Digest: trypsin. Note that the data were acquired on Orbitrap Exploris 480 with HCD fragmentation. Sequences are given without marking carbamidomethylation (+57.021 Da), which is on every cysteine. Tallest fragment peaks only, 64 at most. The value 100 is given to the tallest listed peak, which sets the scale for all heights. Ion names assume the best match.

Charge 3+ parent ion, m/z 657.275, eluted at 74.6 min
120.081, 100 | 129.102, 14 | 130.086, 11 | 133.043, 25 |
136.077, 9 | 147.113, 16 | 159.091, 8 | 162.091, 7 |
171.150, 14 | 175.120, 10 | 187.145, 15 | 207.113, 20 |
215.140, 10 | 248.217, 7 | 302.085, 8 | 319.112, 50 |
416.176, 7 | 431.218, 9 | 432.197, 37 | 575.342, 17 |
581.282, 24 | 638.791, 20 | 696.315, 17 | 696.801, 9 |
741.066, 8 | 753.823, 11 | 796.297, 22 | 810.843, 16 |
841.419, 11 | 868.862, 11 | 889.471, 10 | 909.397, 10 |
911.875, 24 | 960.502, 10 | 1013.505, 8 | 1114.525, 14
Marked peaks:
120.08 F immonium
911.88 y15 2+
581.28 y9 2+
207.11 a2
638.79 y10 2+
575.34 y4
696.32 y11 2+
810.84 y13 2+
753.82 y12 2+
175.12 y1
431.22 y7 2+
159.09 W immonium
Assignment: FSDNDDDNWGNDFRPR (firm, 99%)
PTMs: none
Molecular formula: C83H112N26O31
Monoisotopic mass: 1968.7987 Da
Share of listed intensity explained: 45%
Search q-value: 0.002
Order not shown by the fragments: S2-D3, N8-W9, G10-D12, F13-P15